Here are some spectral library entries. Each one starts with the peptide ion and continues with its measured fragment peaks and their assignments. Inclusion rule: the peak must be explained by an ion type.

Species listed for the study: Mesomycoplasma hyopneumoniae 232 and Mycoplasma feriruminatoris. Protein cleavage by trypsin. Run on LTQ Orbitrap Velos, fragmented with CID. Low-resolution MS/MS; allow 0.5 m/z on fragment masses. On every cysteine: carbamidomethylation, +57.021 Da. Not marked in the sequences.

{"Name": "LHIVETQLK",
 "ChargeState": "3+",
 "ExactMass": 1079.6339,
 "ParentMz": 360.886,
 "masses": [245.05, 489.30, 251.10, 463.29, 475.39, 600.33, 296.57, 364.23, 388.25, 402.31, 618.43, 260.13, 601.36, 592.29, 371.25, 147.14, 232.15, 464.36, 129.05, 309.64, 490.40],
 "heights": [1.000, 0.326, 0.278, 0.278, 0.271, 0.231, 0.194, 0.158, 0.116, 0.101, 0.093, 0.086, 0.085, 0.075, 0.069, 0.051, 0.049, 0.046, 0.039, 0.038, 0.038],
 "ion": ["y4++", "y4", "b2", "b4", "y8-H2O++", "y5-H2O", "b5++", "b3", "y3", "b7-H2O++", "y5", "y2", "y5-H2O 13C", "b5", "y3-NH3", "y1", "b4++", "b4 13C", "y1-H2O", "y5++", "y4 13C"]}
Posterior probability: 99%

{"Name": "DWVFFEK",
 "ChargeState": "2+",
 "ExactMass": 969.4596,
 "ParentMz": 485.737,
 "masses": [669.36, 570.28, 302.07, 670.34, 274.07, 284.04, 571.29, 401.14, 423.21, 383.14, 428.32, 824.44, 548.22, 402.14, 651.36],
 "heights": [1.000, 0.515, 0.405, 0.274, 0.231, 0.220, 0.121, 0.112, 0.065, 0.024, 0.021, 0.020, 0.020, 0.014, 0.013],
 "ion": ["y5", "y4", "b2", "y5 13C", "a2", "b2-H2O", "y4 13C", "b3", "y3", "b3-H2O", "y6++", "b6", "b4", "b3 13C", "y5-H2O"]}
Posterior probability: 99%

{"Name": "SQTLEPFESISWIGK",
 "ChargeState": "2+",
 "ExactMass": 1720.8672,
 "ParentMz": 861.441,
 "masses": [1163.69, 1164.70, 1292.74, 541.31, 790.43, 1293.78, 1405.92, 559.35, 1506.90, 590.40, 412.35, 1519.86, 1518.94, 919.67, 703.51, 1507.94, 503.40, 582.66, 1145.76, 1219.65, 646.97, 1132.71, 754.09, 791.52, 920.67],
 "heights": [1.000, 0.413, 0.209, 0.118, 0.102, 0.102, 0.097, 0.089, 0.083, 0.075, 0.052, 0.042, 0.041, 0.036, 0.034, 0.033, 0.030, 0.026, 0.023, 0.023, 0.022, 0.021, 0.020, 0.015, 0.013],
 "ion": ["y10", "y10 13C", "y11", "b5-H2O", "y7", "y11 13C", "y12 or b12", "b5", "y13", "y5", "b4-H2O", "b13 13C", "b13", "y8", "y6", "y13 13C", "y4", "y10++", "y10-H2O", "b11", "y11++", "b10", "y13++", "y7 13C", "y8 13C"]}
Posterior probability: 99%

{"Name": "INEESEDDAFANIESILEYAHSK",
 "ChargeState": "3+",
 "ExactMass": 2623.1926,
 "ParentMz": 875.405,
 "masses": [1070.32, 1199.40, 962.29, 1134.82, 1026.79, 847.35, 811.78, 904.72, 1176.73, 738.03, 1256.34, 1125.85, 1061.28, 702.53, 1047.64, 734.39, 605.42, 1177.67, 1048.63, 442.30, 486.26, 1474.91, 357.33, 960.67, 1289.79, 735.45, 1403.83, 371.21, 1003.54, 829.49, 1290.83, 1475.91, 1335.61, 800.35, 1196.28],
 "heights": [1.000, 0.540, 0.448, 0.446, 0.348, 0.243, 0.198, 0.162, 0.158, 0.135, 0.122, 0.114, 0.108, 0.100, 0.096, 0.089, 0.084, 0.083, 0.052, 0.051, 0.047, 0.047, 0.046, 0.045, 0.035, 0.035, 0.031, 0.030, 0.030, 0.029, 0.029, 0.028, 0.027, 0.027, 0.024],
 "ion": ["y19++", "y21++", "y17++", "y20++", "y18++", "y15++ or y7", "y14++", "y16++", "y10", "y13++", "y22++", "y20-H2O++", "y19-H2O++", "y12++ or b6", "y9", "y6", "y5", "y10 13C", "y9 13C", "y4", "b4", "y13", "b3", "y8", "y11", "y6 13C", "y12", "y3", "b9", "y7-H2O", "y11 13C", "y13 13C", "b12", "b7-NH3", "b21++"]}
Posterior probability: 99%

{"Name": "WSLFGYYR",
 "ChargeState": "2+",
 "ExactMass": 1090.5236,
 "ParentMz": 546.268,
 "masses": [558.27, 705.35, 818.44, 369.19, 706.32, 819.41, 338.15, 905.47, 559.27, 274.03, 501.25, 506.24, 256.05, 906.44, 387.17, 353.19, 516.22, 246.06, 502.27, 887.46, 736.40],
 "heights": [1.000, 0.975, 0.774, 0.346, 0.325, 0.282, 0.223, 0.210, 0.196, 0.160, 0.159, 0.155, 0.110, 0.084, 0.070, 0.070, 0.062, 0.040, 0.040, 0.023, 0.018],
 "ion": ["y4", "y5", "y6", "b3-H2O", "y5 13C", "y6 13C", "y2", "y7", "y4 13C", "b2", "y3", "a4", "b2-H2O", "y7 13C", "b3", "y5++", "b4-H2O", "a2", "y3 13C", "y7-H2O", "b6-H2O"]}
Posterior probability: 99%